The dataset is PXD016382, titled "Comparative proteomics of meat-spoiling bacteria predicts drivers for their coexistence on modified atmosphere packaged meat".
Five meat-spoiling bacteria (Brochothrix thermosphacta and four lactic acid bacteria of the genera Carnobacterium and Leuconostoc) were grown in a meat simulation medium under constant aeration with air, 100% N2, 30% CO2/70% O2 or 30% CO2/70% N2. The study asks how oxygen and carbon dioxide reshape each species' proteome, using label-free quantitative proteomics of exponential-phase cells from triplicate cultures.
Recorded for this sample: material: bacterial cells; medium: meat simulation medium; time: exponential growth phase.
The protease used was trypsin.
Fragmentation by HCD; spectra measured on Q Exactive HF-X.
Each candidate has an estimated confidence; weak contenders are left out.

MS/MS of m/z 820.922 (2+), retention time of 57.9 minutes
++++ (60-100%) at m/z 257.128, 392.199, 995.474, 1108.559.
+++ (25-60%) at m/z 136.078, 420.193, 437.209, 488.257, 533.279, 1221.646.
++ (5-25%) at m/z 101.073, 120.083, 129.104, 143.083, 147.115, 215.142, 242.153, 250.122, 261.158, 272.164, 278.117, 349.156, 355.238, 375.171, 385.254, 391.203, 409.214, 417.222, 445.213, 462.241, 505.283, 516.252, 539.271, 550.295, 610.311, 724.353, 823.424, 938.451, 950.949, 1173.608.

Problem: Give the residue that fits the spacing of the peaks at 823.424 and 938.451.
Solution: The separation is 115.027, consistent with aspartate (D) at residue mass 115.027.

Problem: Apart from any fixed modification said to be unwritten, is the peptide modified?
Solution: No modification to report.

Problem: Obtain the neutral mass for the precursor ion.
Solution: Computed: 1639.829 Da. Method: (m/z − 1.00728) × 2.

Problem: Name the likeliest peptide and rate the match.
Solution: AANYLIGDVNAFMNK
Certainty: near certain

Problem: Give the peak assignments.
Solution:
120.083	F immonium
129.104	y1-H2O+
136.078	Y immonium
143.083	b2+
147.115	y1+
250.122	NY-CO internal
257.128	b3+
261.158	y2+
278.117	NY internal
349.156	ANY internal
375.171	y3-NH3+
391.203	NYL internal
392.199	y3+
420.193	b4+
462.241	ANYL internal
505.283	a5+
516.252	b5-NH3+
533.279	b5+
539.271	y4+
610.311	y5+
724.353	y6+
823.424	y7+
938.451	y8+
995.474	y9+
1108.559	y10+
1221.646	y11+

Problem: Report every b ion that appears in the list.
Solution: b2, b3, b4 and b5.

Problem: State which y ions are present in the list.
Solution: y1, y2, y3, y4, y5, y6, y7, y8, y9, y10 and y11.

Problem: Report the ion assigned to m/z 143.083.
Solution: The signal at m/z 143.083 corresponds to b2+, namely the first 2 residues (AA), charge 1+.

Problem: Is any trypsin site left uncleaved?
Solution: Zero.